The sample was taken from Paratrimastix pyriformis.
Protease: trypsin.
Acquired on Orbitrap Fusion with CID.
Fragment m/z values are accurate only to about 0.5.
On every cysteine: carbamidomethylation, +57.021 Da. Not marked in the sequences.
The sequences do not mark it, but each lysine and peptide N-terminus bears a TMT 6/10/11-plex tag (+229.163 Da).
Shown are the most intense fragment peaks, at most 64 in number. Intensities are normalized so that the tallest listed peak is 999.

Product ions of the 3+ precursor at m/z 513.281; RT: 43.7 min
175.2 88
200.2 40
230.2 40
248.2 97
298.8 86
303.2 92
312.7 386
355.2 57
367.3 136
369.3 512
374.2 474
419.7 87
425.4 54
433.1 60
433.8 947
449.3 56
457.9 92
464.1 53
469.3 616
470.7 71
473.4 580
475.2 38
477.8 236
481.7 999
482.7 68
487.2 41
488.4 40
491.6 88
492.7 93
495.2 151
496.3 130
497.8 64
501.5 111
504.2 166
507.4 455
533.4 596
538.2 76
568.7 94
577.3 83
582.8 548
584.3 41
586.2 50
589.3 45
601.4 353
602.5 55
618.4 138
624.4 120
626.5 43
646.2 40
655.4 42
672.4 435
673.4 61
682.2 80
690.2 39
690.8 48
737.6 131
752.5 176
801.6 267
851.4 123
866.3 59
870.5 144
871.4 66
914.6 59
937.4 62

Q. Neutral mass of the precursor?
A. From (m/z − 1.00728) × 3 we get 1536.821 Da.

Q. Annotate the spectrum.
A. 175.2 is y1, 248.2 is b2++, 303.2 is y2, 312.7 is b3++, 367.3 is b1, 369.3 is b4++, 374.2 is y3, 433.8 is b5++, 457.9 is y8++, 469.3 is b6++, 473.4 is y4, 507.4 is precursor-H2O+++, 533.4 is b7++, 582.8 is b8++, 601.4 is y5, 602.5 is y5 iso1, 618.4 is b9++, 624.4 is b3, 655.4 is y6-NH3, 672.4 is y6, 682.2 is b10++, 737.6 is b4, 801.6 is y7, 914.6 is y8

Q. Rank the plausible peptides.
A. HQELEAQVAQR - 0.99

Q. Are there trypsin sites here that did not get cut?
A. There are none.

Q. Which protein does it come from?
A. ATP-dependent rRNA helicase RRP3 (PAPYR_2533, A0ABQ8URX5), residues 2557 to 2567.

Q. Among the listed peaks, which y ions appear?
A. y1, y2, y3, y4, y5, y6, y7 and y8.